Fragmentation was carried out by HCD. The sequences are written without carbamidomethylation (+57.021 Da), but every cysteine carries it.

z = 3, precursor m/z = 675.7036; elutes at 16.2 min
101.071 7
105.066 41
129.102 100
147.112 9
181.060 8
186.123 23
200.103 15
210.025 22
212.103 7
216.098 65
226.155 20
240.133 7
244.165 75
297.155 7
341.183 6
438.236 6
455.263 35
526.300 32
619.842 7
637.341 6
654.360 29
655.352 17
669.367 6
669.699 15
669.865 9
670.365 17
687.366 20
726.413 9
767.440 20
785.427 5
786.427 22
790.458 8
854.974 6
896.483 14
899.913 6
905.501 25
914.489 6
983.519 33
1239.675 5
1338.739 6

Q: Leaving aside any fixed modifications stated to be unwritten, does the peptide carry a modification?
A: Yes. Modification(s): deamidation on Q12.

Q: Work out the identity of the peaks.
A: 101.071 imm(Q), 129.102 y1-H2O, 147.112 y1, 186.123 int GK, 200.103 int QA, 212.103 int PN, 216.098 b2, 226.155 y2-H2O, 244.165 y2, 297.155 int QAP, 341.183 y3-NH3, 438.236 y4-NH3, 455.263 y4, 526.300 y5, 637.341 y6-NH3, 654.360 y6, 669.367 b6-H2O, 669.699 precursor-H2O^3, 669.865 y13^2, 687.366 b6, 726.413 y14^2, 767.440 y7, 786.427 b7, 790.458 y15^2, 854.974 y16^2, 896.483 y8, 905.501 y17^2, 914.489 b9, 983.519 y9, 1239.675 y12, 1338.739 y13

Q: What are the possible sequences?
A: SQTEKLVAGKSQ[+0.9840]IQAPNPK, probability 99%

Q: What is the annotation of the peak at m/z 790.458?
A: The peak at m/z 790.458 is assigned to y15^2, which represents the last 15 residues (KLVAGKSQIQAPNPK), charge 2+.

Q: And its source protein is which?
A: Semenogelin-1 (SEMG1, P04279), residues 376 to 394.